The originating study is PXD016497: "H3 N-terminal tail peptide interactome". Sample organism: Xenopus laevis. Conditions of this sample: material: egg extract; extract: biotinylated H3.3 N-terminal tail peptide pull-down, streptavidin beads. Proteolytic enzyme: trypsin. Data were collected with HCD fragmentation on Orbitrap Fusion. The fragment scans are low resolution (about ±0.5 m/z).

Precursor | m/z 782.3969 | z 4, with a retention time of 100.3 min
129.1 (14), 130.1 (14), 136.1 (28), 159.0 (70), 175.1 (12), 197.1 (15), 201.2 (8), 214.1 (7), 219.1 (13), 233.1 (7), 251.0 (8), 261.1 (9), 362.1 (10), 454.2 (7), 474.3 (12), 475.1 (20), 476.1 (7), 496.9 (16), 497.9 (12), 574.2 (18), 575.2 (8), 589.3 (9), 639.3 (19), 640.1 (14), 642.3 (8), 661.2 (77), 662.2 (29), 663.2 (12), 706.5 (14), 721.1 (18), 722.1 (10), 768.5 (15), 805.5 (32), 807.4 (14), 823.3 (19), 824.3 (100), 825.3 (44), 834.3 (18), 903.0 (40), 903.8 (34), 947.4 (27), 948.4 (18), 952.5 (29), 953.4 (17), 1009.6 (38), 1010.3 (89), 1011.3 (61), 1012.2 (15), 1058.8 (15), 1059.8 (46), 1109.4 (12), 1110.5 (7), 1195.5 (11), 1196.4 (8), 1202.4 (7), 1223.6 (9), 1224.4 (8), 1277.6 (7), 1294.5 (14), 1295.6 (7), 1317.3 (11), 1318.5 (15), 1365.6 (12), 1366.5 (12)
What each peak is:
y(1) 175.1
y(4) 475.1
y(5) 574.2
y(6) 661.2
y(7) 824.3
y(8) 1010.3
y(9) 1109.4
y(10) 1223.6
b(6) 721.1
b(7) 834.3
b(8) 947.4
b(8)++ 474.3
b(10) 1195.5
b(11) 1294.5
b(12) 1365.6
b(16)++ 903.0
b(17)++ 952.5
b(18)++ 1009.6
b(19)++ 1058.8
b(19)+++ 706.5
b(20)+++ 768.5
b(2)-NH3 261.1
immonium W 159.0
y(4) 13C 476.1
y(5) 13C 575.2
y(6) 13C 662.2
b(6) 13C 722.1
y(7) 13C 825.3
b(8) 13C 948.4
y(8) 13C 1011.3
y(9) 13C 1110.5
b(10) 13C 1196.4
y(10) 13C 1224.4
b(11) 13C 1295.6
b(12) 13C 1366.5
Proposed peptide: YNRDGDLLFTVAKDPVVNVWYSVNGER
Probability: 99%
Next best: none
Molecular formula: C141H212N38O43
Calculated mass: 3125.5570 Da
Precursor mass error: +0.5 ppm
Intensity explained: 67%
Cleavages seen: 15 of 26
Neutral mass: 3125.558 Da
Order taken from the database: Y1-D6, F9-T10, K13-V16, N24-E26